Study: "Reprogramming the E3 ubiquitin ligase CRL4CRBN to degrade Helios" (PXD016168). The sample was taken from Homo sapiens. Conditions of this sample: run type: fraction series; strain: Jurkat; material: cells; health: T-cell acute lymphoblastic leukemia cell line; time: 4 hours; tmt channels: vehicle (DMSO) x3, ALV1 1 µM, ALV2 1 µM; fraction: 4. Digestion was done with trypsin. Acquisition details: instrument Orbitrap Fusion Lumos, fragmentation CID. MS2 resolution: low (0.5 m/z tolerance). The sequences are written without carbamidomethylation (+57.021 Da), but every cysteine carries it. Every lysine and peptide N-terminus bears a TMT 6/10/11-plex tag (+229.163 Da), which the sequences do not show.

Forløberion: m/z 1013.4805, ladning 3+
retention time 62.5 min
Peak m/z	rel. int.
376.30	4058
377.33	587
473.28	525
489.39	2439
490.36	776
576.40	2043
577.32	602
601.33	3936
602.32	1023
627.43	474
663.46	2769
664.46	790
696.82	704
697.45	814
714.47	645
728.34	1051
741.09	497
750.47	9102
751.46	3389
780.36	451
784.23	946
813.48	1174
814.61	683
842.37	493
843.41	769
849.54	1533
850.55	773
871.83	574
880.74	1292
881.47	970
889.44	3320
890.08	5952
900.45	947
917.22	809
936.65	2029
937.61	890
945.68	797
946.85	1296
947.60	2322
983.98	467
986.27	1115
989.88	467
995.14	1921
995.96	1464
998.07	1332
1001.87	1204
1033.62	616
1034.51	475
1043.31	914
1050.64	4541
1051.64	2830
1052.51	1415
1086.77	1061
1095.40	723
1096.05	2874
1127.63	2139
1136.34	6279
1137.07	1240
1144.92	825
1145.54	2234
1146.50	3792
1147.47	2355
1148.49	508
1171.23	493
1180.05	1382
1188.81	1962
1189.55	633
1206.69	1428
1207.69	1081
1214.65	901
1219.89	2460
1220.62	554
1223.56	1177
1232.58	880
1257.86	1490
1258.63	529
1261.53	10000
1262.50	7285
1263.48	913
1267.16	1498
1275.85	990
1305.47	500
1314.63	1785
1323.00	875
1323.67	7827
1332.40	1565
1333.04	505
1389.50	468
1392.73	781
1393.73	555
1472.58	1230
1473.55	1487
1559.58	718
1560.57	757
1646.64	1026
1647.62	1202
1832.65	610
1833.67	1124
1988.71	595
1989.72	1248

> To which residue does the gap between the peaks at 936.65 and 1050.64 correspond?
Gap 113.99: asparagine (N), residue mass 114.04.

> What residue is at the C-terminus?
Lysine (K)

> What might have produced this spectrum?
DQQPDSDMDPNSSGEGVNSVSSSIK
Probability correct: 0.99
Close rivals: nothing close

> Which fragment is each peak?
y1 at 376.30, y1 M+1 at 377.33, b2 at 473.28, y2 at 489.39, y2 M+1 at 490.36, y3 at 576.40, y3 M+1 at 577.32, b3 at 601.33, b3 M+1 at 602.32, y4 at 663.46, y4 M+1 at 664.46, y12^2 at 696.82, y5 at 750.47, y5 M+1 at 751.46, b12^2 at 780.36, y14^2 at 784.23, b5 at 813.48, b5 M+1 at 814.61, b14-18^2 at 843.41, y6 at 849.54, y6 M+1 at 850.55, y16^2 at 889.44, b6 at 900.45, b15^2 at 917.22, y7 at 936.65, y7 M+1 at 937.61, b16^2 at 945.68, y17^2 at 946.85, b17^2 at 995.14, y8-17 at 1033.62, y8-17 M+1 at 1034.51, y8 at 1050.64, y8 M+1 at 1051.64, b19^2 at 1095.40, b20-18^2 at 1136.34, b20^2 at 1144.92, b8 at 1146.50, b8 M+1 at 1147.47, y21^2 at 1171.23, b21^2 at 1188.81, y10 at 1206.69, y10 M+1 at 1207.69, y22^2 at 1219.89, b9 at 1261.53, b9 M+1 at 1262.50, b23^2 at 1275.85, b24^2 at 1332.40, y12 at 1392.73, y12 M+1 at 1393.73, b11 at 1472.58, b12 at 1559.58, b12 M+1 at 1560.57, b13 at 1646.64, b13 M+1 at 1647.62, b15 at 1832.65, b17 at 1988.71

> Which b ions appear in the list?
b2, b3, b5, b6, b8, b9, b11, b12, b13, b15, b16, b17, b19, b20, b21, b23 and b24.